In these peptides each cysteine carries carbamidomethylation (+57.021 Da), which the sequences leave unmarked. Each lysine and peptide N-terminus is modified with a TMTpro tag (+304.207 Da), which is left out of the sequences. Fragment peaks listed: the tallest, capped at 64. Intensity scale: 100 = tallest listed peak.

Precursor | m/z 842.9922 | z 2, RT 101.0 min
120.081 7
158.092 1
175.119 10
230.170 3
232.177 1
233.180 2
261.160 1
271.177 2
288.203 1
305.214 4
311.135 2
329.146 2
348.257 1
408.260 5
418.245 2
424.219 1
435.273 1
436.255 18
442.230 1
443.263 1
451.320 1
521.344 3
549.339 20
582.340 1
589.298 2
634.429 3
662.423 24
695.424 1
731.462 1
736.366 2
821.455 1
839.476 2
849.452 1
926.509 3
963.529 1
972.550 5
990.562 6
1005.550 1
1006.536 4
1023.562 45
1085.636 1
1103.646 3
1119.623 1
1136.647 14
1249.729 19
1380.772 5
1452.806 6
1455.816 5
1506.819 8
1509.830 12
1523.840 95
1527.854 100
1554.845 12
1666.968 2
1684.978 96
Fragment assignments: 175.12 -> y1, 288.20 -> y2, 435.27 -> y3, 582.34 -> y4, 695.42 -> y5, 839.48 -> y7, 926.51 -> y8, 1023.56 -> y9, 1136.65 -> y10, 1249.73 -> y11, 436.26 -> b1, 549.34 -> b2, 662.42 -> b3, 990.56 -> b7, 1103.65 -> b8, 158.09 -> y1-NH3, 271.18 -> y2-NH3, 418.25 -> y3-NH3, 1005.55 -> y9-H2O, 1006.54 -> y9-NH3, 1119.62 -> y10-NH3, 972.55 -> b7-H2O, 1085.64 -> b8-H2O, 408.26 -> a1, 521.34 -> a2, 634.43 -> a3, 1684.98 -> p, 329.15 -> internal-PSGS, 442.23 -> internal-PSGSL, 589.30 -> internal-PSGSLF, 120.08 -> imm(F), 305.21 -> intact tag
Candidates, best first:
- MLLPSGSLFFLR [0.99]
Molecular formula: C74[13C]7H130N16[15N]2O18S
Calculated monoisotopic mass: 1683.9707 Da
Precursor error: -0.5 ppm
Matched intensity: 54%
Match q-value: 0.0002
Precursor neutral mass: 1683.970 Da
Residues whose order the peaks leave open: G6-S7

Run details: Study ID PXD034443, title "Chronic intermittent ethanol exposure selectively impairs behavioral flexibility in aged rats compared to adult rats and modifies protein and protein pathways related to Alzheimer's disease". Sample species: Rattus norvegicus. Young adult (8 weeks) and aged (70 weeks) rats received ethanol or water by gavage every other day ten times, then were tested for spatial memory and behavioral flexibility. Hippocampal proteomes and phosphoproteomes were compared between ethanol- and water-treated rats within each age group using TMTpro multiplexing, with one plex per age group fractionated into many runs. Sample conditions: material: hippocampus; time: aged (70 weeks old at start); tmt mix: ethanol gavage and water gavage rats; fraction: 8. enzyme=trypsin. These spectra were measured on Q Exactive HF.